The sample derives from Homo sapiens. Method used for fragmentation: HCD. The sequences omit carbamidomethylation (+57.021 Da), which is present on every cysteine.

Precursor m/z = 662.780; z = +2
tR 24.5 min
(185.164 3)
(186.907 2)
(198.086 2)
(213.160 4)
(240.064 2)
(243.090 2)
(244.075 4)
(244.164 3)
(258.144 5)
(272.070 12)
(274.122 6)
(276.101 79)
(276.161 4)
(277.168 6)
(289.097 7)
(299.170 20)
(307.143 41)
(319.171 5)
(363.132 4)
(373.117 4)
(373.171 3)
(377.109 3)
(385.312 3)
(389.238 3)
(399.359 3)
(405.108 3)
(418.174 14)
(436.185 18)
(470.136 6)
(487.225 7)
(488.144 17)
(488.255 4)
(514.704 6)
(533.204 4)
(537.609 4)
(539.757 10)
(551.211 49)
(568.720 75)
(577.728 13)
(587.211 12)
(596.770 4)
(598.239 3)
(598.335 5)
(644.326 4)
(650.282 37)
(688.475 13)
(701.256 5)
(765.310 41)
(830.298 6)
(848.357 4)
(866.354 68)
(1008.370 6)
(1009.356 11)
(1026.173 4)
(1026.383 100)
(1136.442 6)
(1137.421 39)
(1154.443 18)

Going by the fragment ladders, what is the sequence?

The precursor at m/z 662.780, charge 2+, has a neutral mass of 1323.545 Da.

The y ions, taken from the C-terminus, build up from water plus a proton (19.018):
y2 307.143: +288.125 = a gap, perhaps C(+57.02) + K
y3 436.185: +129.042 = E
y4 551.211: +115.026 = D
y5 650.282: +99.071 = V
y6 765.310: +115.028 = D
y7 866.354: +101.044 = T
y8 1026.383: +160.029 = C(+57.02)
y9 1154.443: +128.060 = Q
Delta mass, final y ion to intact peptide (MH+): 170.11 = a gap, perhaps A + V, or G + L/I

Partial sequence: [170.11]QCTDVDE[288.125].

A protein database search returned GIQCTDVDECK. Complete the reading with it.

GI weighs 170.106, for the gap of 170.11.
C[+57.0215]K weighs 288.126, for the gap of 288.125.
Whole peptide: calculated 1323.544 Da, measured 1323.545.

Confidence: 99%
Peak labels: 289.097 [QC internal] | 299.170 [b3] | 307.143 [y2] | 377.109 [CTD internal] | 405.108 [DEC internal] | 418.174 [y3-H2O] | 436.185 [y3] | 533.204 [y4-H2O] | 551.211 [y4] | 568.720 [y9-H2O^2] | 577.728 [y9^2] | 650.282 [y5] | 765.310 [y6] | 866.354 [y7] | 1008.370 [y8-H2O] | 1009.356 [y8-NH3] | 1026.383 [y8] | 1136.442 [y9-H2O] | 1137.421 [y9-NH3] | 1154.443 [y9]